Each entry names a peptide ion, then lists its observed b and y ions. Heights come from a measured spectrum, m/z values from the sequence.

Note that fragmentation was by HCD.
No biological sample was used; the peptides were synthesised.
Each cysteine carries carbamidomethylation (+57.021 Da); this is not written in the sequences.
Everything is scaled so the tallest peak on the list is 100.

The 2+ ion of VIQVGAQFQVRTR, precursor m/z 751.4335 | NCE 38
175.119 49 y1
213.160 68 b2
276.167 17 y2
341.218 100 b3
432.268 4 y3
440.287 5 b4
497.308 3 b5
503.283 11 y8^2
531.336 4 y4
531.794 13 y9^2
581.328 23 y10^2
645.357 52 y11^2
659.395 6 y5
701.899 33 y12^2
806.463 10 y6
934.522 11 y7
1005.559 19 y8
1062.580 54 y9
1161.649 32 y10
1289.707 11 y11

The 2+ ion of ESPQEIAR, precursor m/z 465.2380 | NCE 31
175.119 8 y1
217.082 4 b2
246.156 16 y2
308.674 1 y5^2
357.201 100 y6^2
359.240 18 y3
400.717 5 y7^2
488.283 43 y4
616.341 36 y5
713.394 38 y6
800.426 4 y7

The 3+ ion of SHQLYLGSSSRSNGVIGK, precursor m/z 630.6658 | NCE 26
147.113 19 y1
204.134 19 y2
225.098 65 b2
317.218 9 y3
353.157 21 b3
466.241 11 b4
574.805 11 y12^2
608.807 6 b11^2
712.878 27 y14^2
737.855 9 b14^2
769.420 44 y15^2
787.390 18 b15^2
833.450 100 y16^2
843.932 7 b16^2

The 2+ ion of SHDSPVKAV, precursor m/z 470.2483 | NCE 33
118.086 13 y1
189.123 32 y2
225.098 100 b2
262.609 3 b5^2
317.218 31 y3
340.125 36 b3
376.190 2 b7^2
411.709 26 b8^2
416.287 1 y4
426.732 11 y8^2
427.157 46 b4
513.340 9 y5
524.210 20 b5
600.372 10 y6
623.278 64 b6
715.398 18 y7
751.373 9 b7
822.410 1 b8

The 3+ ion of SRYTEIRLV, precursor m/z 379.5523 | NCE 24
118.086 78 y1
244.140 23 b2
254.629 6 b4^2
387.271 50 y3
407.204 19 b3
453.743 16 b7^2
500.355 100 y4
508.251 40 b4
510.285 13 b8^2
629.398 31 y5
637.294 30 b5

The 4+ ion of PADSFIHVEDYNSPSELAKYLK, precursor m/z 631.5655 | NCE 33
147.113 49 y1
169.097 40 b2
260.197 21 y2
284.124 37 b3
311.700 2 y5^2
368.242 13 y6^2
371.156 7 b4
384.687 58 b7^2
423.260 27 y3
432.763 5 y7^2
434.222 15 b8^2
476.279 13 y8^2
498.743 14 b9^2
518.225 25 b5
524.805 100 y9^2
551.355 22 y4
556.256 91 b10^2
568.322 25 y10^2
622.392 56 y5
625.343 8 y11^2
637.788 36 b11^2
669.346 3 y17^3
694.810 54 b12^2
706.875 8 y12^2
735.476 34 y6
738.326 27 b13^2
747.379 5 y19^3
755.355 4 b20^3
764.388 7 y13^2
768.367 17 b7
785.722 14 y20^3
809.401 17 y21^3
828.909 12 y14^2
864.519 27 y7
867.436 10 b8
878.444 11 y15^2
894.889 4 b16^2
946.973 11 y16^2
951.551 41 y8
996.479 6 b9
1003.515 4 y17^2
1048.604 55 y9
1111.505 11 b10
1135.636 8 y10
1274.569 9 b11
1388.612 3 b12
1475.644 3 b13